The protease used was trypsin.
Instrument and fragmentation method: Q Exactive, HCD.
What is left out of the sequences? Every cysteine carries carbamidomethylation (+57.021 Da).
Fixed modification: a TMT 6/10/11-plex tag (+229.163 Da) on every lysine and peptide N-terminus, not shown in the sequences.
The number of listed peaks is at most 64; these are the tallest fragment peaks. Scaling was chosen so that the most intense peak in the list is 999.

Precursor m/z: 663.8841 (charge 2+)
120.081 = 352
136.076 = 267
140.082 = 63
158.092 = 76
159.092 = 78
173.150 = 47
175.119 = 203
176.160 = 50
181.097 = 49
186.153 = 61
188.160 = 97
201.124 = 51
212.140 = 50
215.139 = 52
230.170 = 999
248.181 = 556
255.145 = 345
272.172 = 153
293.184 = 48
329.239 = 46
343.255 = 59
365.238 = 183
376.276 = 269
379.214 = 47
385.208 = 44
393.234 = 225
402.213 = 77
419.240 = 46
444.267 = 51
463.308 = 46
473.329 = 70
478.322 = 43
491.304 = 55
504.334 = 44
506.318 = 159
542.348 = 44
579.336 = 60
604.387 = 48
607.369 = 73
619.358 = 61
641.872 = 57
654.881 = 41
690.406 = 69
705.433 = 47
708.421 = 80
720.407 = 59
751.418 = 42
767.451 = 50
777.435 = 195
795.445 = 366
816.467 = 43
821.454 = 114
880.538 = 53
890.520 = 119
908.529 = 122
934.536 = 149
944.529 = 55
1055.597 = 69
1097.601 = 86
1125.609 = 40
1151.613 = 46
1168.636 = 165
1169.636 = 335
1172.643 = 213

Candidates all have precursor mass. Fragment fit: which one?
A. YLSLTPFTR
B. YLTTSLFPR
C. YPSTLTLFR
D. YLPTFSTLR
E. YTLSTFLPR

Choice B, YLTTSLFPR.

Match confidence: 99%
Fragment matches:
175.119,y1
272.172,y2
419.240,y3
619.358,y5
720.407,y6
821.454,y7
934.536,y8
393.234,b1
506.318,b2
607.369,b3
795.445,b5
908.529,b6
1055.597,b7
158.092,y1-NH3
255.145,y2-NH3
402.213,y3-NH3
690.406,b4-H2O
777.435,b5-H2O
890.520,b6-H2O
365.238,a1
478.322,a2
767.451,a5
880.538,a6
654.881,precursor-H2O^2+
201.124,int. SL
215.139,int. LT
120.081,imm. F
136.076,imm. Y
230.170,whole tag